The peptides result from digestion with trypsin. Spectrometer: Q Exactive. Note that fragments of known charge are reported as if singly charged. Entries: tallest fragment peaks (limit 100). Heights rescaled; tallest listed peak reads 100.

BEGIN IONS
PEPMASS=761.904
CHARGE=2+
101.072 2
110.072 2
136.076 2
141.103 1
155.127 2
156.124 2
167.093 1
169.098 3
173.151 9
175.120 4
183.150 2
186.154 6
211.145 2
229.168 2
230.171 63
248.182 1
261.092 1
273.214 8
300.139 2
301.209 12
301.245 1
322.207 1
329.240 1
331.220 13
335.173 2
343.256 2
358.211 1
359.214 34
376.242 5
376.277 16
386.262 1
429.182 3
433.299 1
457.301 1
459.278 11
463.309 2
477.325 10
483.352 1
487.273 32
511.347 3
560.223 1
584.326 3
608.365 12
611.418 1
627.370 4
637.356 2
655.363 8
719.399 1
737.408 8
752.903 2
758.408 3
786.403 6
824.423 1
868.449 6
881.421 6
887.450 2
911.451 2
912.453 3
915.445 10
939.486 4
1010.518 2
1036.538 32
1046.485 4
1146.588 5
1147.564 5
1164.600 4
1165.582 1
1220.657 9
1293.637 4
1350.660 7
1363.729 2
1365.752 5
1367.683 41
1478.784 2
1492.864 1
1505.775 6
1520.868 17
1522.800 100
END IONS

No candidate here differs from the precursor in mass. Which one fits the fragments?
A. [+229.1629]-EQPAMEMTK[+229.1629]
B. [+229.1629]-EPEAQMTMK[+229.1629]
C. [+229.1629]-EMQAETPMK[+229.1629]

[+229.1629]-EQPAMEMTK[+229.1629], listed as A.

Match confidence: 99%
Explained peaks: [(1522.800, "precursor"), (230.171, "intact tag"), (359.214, "b1"), (487.273, "b2"), (1036.538, "y7"), (376.277, "y1"), (331.220, "a1"), (608.365, "y3"), (459.278, "a2"), (477.325, "y2"), (915.445, "b6"), (655.363, "b4"), (737.408, "y4"), (786.403, "b5"), (868.449, "y5"), (1147.564, "y8-NH3"), (1146.588, "y8-H2O"), (939.486, "y6"), (1046.485, "b7"), (1164.600, "y8"), (627.370, "a4"), (584.326, "b3"), (429.182, "PAME internal"), (758.408, "a5"), (752.903, "precursor-H2O 2+"), (887.450, "a6"), (637.356, "b4-H2O"), (101.072, "imm Q"), (300.139, "PAM internal"), (719.399, "y4-H2O"), (560.223, "PAMEM internal")]